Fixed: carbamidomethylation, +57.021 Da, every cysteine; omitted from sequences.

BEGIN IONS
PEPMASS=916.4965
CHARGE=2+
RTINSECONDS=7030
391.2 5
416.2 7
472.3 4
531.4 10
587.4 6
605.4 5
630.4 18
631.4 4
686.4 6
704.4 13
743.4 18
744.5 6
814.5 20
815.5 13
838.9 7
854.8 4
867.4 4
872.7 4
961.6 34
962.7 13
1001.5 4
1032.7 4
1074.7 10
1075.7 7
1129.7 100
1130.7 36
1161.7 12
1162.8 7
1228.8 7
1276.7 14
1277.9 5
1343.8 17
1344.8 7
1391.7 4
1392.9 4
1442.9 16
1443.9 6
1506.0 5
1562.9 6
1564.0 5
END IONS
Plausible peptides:
1. VGIGNDDSLFALVDGIVK, probability 99%
Formula: C82H134N20O27 | Calculated mass: 1830.9727 Da | Precursor error: +3.1 ppm | Intensity explained: 47% | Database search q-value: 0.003 | Protein's organism: Mesomycoplasma hyopneumoniae | Observed mass: 1830.978 Da | Termini: one end was not made by the enzyme
What each peak is: 416.2 y4, 472.3 y9-H2O^2, 531.4 y5, 630.4 y6, 631.4 y6+i, 743.4 y7, 744.5 y7+i, 814.5 y8, 815.5 y8+i, 961.6 y9, 962.7 y9+i, 1001.5 b10-NH3, 1074.7 y10, 1075.7 y10+i, 1161.7 y11, 1162.8 y11+i, 1276.7 y12, 1277.9 y12+i, 1391.7 y13, 1392.9 y13+i, 1562.9 y15, 1564.0 y15+i

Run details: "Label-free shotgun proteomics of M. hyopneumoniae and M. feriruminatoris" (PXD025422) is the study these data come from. The study's record names Mesomycoplasma hyopneumoniae 232 and Mycoplasma feriruminatoris. The sample: strain: 232; material: cells; medium: Hayflick medium without glucose with 0.5% sodium pyruvate; time: 48 h growth. Enzyme used for proteolysis: trypsin. Instrument: LTQ Orbitrap Velos; fragmentation: CID. Fragment masses are of low resolution, good to about 0.5 m/z.